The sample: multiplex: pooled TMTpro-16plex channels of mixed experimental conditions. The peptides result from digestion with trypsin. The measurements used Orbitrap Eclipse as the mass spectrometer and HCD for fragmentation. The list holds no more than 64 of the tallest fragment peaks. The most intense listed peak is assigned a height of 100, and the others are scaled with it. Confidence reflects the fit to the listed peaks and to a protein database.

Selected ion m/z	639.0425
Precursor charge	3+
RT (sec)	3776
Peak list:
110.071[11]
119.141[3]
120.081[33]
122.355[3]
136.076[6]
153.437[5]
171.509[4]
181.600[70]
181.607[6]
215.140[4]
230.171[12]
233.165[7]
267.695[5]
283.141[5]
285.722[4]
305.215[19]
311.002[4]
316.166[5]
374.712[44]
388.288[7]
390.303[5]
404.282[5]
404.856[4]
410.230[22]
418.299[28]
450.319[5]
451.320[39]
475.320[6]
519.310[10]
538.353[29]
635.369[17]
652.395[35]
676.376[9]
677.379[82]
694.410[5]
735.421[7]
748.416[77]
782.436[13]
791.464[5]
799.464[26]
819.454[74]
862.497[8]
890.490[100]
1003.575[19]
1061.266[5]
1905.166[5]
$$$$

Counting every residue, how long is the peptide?
13 amino acid residues.

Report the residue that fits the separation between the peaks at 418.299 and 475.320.
A gap of 57.021 fits glycine (G), residue mass 57.021.

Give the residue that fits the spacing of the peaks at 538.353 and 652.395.
A difference of 114.042 is observed; it matches asparagine (N), residue mass 114.043.

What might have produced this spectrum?
(+304.21)-LGSDAAALLFNSK(+304.21) [near certain, 99%]

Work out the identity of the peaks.
imm(F) 120.081, cleaved tag 305.215, a(1)+ 390.303, b(1)+ 418.299, y(1)+ 451.320, b(2)+ 475.320, y(2)+ 538.353, y(3)-NH3+ 635.369, y(3)+ 652.395, b(4)+ 677.379, b(5)+ 748.416, y(4)-NH3+ 782.436, a(6)+ 791.464, y(4)+ 799.464, b(6)+ 819.454, a(7)+ 862.497, b(7)+ 890.490, b(8)+ 1003.575

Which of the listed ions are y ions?
y1, y2, y3 and y4.